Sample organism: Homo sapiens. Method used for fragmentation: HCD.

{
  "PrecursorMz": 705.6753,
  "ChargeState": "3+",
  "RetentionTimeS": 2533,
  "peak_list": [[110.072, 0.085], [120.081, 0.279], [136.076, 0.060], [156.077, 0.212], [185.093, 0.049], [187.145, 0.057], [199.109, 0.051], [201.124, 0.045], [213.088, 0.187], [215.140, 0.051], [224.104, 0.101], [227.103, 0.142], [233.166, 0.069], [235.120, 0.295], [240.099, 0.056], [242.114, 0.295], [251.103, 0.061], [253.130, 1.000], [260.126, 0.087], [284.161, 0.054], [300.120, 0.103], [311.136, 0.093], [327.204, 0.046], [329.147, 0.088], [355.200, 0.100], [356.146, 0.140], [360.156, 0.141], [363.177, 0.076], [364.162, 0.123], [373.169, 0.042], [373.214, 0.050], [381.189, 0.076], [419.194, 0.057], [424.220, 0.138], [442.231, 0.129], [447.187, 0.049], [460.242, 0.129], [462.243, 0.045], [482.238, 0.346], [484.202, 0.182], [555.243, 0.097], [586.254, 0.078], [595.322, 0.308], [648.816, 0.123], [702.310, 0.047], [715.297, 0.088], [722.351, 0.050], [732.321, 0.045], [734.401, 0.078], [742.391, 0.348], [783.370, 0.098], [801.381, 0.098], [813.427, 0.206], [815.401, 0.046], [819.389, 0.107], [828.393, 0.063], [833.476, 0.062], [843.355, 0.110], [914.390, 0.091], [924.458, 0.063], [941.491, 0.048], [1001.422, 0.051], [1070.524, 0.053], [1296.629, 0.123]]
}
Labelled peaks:
| m/z | ion |
|---|---|
| 253.130 | y(2) |
| 742.391 | y(6) |
| 482.238 | y(4) |
| 595.322 | y(5) |
| 235.120 | y(2)-H2O |
| 242.114 | b(3)-H2O |
| 120.081 | imm. F |
| 156.077 | y(1) |
| 813.427 | y(7) |
| 213.088 | int(PD) |
| 484.202 | int(PEQ[Deamidated]Q) |
| 227.103 | int(PE) |
| 360.156 | int(PDF) |
| 356.146 | int(PEQ[Deamidated]) |
| 442.231 | b(5)-H2O |
| 460.242 | b(5) |
| 364.162 | y(3)-NH3 |
| 648.816 | y(11)++ |
| 1296.629 | y(11) |
| 819.389 | b(8) |
| 300.120 | int(SPD) |
| 355.200 | b(4)-H2O |
| 801.381 | b(8)-H2O |
| 555.243 | int(PEQ[Deamidated]QA) |
| 715.297 | int(PDFPEQ[Deamidated]) |
| 329.147 | int(Q[Deamidated]QA) |
| 260.126 | b(3) |
| 110.072 | imm. H |
| 586.254 | int(PDFPE) |
| 363.177 | y(3)-H2O |
| 381.189 | y(3) |
| 924.458 | y(8)-NH3 |
| 828.393 | y(14)++ |
| 187.145 | int(TL-CO) |
| 1070.524 | y(9) |
| 215.140 | int(TL) |
| 199.109 | int(PE-CO) |
| 722.351 | y(12)++ |
| 447.187 | int(SPDF) |
| 185.093 | int(SP) |
| 941.491 | y(8) |
| 702.310 | int(PEQ[Deamidated]QAF) |
| 201.124 | int(LS) |
| 462.243 | y(8)-H2O++ |
Peptide call: ASTLSPDFPEQ[Deamidated]QAFLTQPH
Confidence: strong
Other possibilities: ASTLSPDFPEQQ[Deamidated]AFLTQPH [very weak]
The peaks do not settle the modification site.
Modifications: deamidation on Q11; Calculated mass: 2113.9956 Da; Intensity explained: 82%; Cleavages seen: 13 of 18; Precursor neutral mass: 2114.004 Da